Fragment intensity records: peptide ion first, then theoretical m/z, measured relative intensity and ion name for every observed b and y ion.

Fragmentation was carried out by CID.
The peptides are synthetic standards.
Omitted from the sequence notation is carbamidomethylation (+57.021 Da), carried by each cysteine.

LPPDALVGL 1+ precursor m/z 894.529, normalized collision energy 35
* 288.192 1 [y3]
* 308.197 2 [b3]
* 401.276 2 [y4]
* 423.224 21 [b4]
* 472.313 5 [y5]
* 494.261 141 [b5]
* 587.340 1 [y6]
* 607.345 260 [b6]
* 684.393 71 [y7]
* 706.413 999 [b7]
* 763.435 217 [b8]
* 781.445 131 [y8]

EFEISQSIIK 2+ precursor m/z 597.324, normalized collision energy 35
* 260.197 35 [y2]
* 277.118 7 [b2]
* 338.205 24 [y6++]
* 373.281 16 [y3]
* 394.747 5 [y7++]
* 406.161 16 [b3]
* 459.269 6 [y8++]
* 460.313 23 [y4]
* 519.245 31 [b4]
* 588.372 999 [y5]
* 675.404 128 [y6]
* 734.336 7 [b6]
* 788.488 79 [y7]
* 821.368 13 [b7]
* 917.530 26 [y8]
* 934.452 32 [b8]
* 1047.536 23 [b9]
* 1064.599 1 [y9]

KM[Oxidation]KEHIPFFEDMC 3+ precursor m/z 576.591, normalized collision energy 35
* 179.048 79 [y1]
* 267.141 2 [b4++]
* 276.138 6 [b2]
* 310.089 26 [y2]
* 335.671 11 [b5++]
* 392.213 46 [b6++]
* 404.233 14 [b3]
* 425.116 14 [y3]
* 440.739 9 [b7++]
* 514.273 40 [b8++]
* 554.159 41 [y4]
* 587.807 21 [b9++]
* 598.249 8 [y9++]
* 652.329 78 [b10++]
* 670.334 20 [b5]
* 701.227 27 [y5]
* 709.842 199 [b11++]
* 726.818 26 [y11++]
* 775.363 999 [b12++]
* 783.418 17 [b6]
* 848.295 2 [y6]
* 880.471 2 [b7]
* 945.348 14 [y7]
* 1027.539 1 [b8]
* 1058.432 6 [y8]
* 1174.608 1 [b9]
* 1303.650 1 [b10]

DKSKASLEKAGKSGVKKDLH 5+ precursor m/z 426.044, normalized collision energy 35
* 135.084 1 [y2++]
* 156.077 371 [y1]
* 166.084 14 [b3++]
* 171.432 19 [y4+++]
* 177.436 4 [b5+++]
* 206.447 14 [b6+++]
* 214.131 8 [y5+++]
* 230.132 26 [b4++]
* 244.129 80 [b2]
* 244.141 80 [b7+++]
* 247.154 15 [y6+++]
* 256.645 340 [y4++]
* 265.650 77 [b5++]
* 269.161 503 [y2]
* 287.156 31 [b8+++]
* 295.171 73 [y8+++]
* 309.166 36 [b6++]
* 320.692 43 [y5++]
* 329.854 23 [b9+++]
* 331.161 47 [b3]
* 353.533 68 [b10+++]
* 356.877 155 [y10+++]
* 365.708 115 [b7++]
* 370.227 32 [y6++]
* 372.540 103 [b11+++]
* 380.556 388 [y11+++]
* 384.188 240 [y3]
* 398.737 424 [y7++]
* 415.238 925 [b12+++]
* 430.230 4 [b8++]
* 442.253 272 [y8++]
* 444.249 45 [b13+++]
* 459.256 215 [b4]
* 466.268 166 [y13+++]
* 494.277 999 [b9++]
* 496.279 269 [b15+++]
* 503.963 496 [y14+++]
* 512.283 693 [y4]
* 529.796 110 [b10++]
* 530.293 110 [b5]
* 532.974 447 [y15+++]
* 534.812 157 [y10++]
* 556.653 510 [y16+++]
* 570.330 320 [y11++]
* 581.676 37 [b17+++]
* 599.351 70 [y17+++]
* 617.325 24 [b6]
* 620.018 39 [b18+++]
* 622.354 137 [b12++]
* 628.362 69 [y18+++]
* 634.378 94 [y12++]
* 640.378 46 [y5]
* 665.870 22 [b13++]
* 671.060 4 [y19+++]
* 694.381 4 [b14++]
* 698.899 54 [y13++]
* 730.409 53 [b7]
* 739.446 11 [y6]
* 743.915 41 [b15++]
* 755.441 22 [y14++]
* 796.468 10 [y7]
* 798.957 10 [y15++]
* 807.962 1 [b16++]
* 834.476 3 [y16++]
* 859.452 33 [b8]
* 883.500 9 [y8]
* 1011.595 1 [y9]
* 1058.584 1 [b10]
* 1068.616 3 [y10]
* 1115.605 2 [b11]
* 1139.653 1 [y11]

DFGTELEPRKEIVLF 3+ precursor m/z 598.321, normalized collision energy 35
* 166.086 1 [y1]
* 263.103 145 [b2]
* 279.170 17 [y2]
* 320.124 36 [b3]
* 378.239 4 [y3]
* 421.172 28 [b4]
* 491.323 8 [y4]
* 501.311 102 [y8++]
* 523.251 12 [b9++]
* 550.214 29 [b5]
* 565.832 40 [y9++]
* 620.365 6 [y5]
* 622.374 69 [y10++]
* 651.820 52 [b11++]
* 663.298 18 [b6]
* 686.895 227 [y11++]
* 708.362 15 [b12++]
* 737.419 157 [y12++]
* 748.460 24 [y6]
* 765.930 999 [y13++]
* 792.341 24 [b7]
* 814.438 157 [b14++]
* 839.464 9 [y14++]
* 889.394 2 [b8]
* 904.561 8 [y7]
* 1001.614 2 [y8]
* 1045.495 1 [b9]
* 1130.657 1 [y9]
* 1243.741 1 [y10]
* 1514.785 1 [b13]